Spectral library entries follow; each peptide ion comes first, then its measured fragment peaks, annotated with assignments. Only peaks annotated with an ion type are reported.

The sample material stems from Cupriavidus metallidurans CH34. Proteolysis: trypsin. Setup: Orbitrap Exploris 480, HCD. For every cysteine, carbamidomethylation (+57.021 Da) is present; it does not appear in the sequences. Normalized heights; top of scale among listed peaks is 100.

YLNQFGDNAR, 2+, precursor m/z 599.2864
136.08;100 Y immonium
175.12;24 y1
243.11;13 internal-NQ
249.16;55 a2
277.15;11 b2
360.20;29 y3
532.25;45 y5
679.32;45 y6
921.41;49 y8
How sure: confident, 99%